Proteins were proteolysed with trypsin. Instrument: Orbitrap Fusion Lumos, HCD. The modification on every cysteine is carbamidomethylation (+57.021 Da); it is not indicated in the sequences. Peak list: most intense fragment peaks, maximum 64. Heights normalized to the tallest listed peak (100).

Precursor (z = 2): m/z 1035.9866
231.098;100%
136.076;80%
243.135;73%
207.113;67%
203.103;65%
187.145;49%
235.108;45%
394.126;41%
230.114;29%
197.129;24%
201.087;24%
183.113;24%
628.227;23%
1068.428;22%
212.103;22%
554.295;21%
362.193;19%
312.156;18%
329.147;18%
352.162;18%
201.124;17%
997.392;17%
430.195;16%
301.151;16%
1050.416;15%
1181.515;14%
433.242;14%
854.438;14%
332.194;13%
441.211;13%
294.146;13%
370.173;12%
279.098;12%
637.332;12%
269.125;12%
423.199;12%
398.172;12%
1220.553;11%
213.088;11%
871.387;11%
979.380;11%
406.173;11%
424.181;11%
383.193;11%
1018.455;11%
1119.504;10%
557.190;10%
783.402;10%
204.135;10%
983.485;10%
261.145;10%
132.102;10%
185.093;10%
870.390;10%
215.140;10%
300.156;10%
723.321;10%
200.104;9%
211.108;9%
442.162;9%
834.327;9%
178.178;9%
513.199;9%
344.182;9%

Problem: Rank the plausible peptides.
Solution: AYYDDPNGTALTQAEVTEL (0.99)

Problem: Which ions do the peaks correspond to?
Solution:
y1 132.102
Y immonium 136.076
a2 207.113
int GTA-18 212.103
int GTA 230.114
b2 235.108
y2-18 243.135
y2 261.145
int PNG 269.125
int AEV 300.156
int TQA 301.151
int QAE 329.147
y3-18 344.182
y3 362.193
a3 370.173
int YDD 394.126
b3 398.172
int TQAE 430.195
int PNGTA 441.211
int YYD 442.162
b4 513.199
int PNGTAL 554.295
int YYDD 557.190
b5 628.227
b9-18 979.380
b9 997.392
b10-18 1050.416
b10 1068.428
b11 1181.515

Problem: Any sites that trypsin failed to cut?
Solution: None present.

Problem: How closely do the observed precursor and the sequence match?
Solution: With a calculated m/z of 1035.9787, the error comes to +7.6 ppm.

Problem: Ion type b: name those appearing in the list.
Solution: b2, b3, b4, b5, b9, b10 and b11.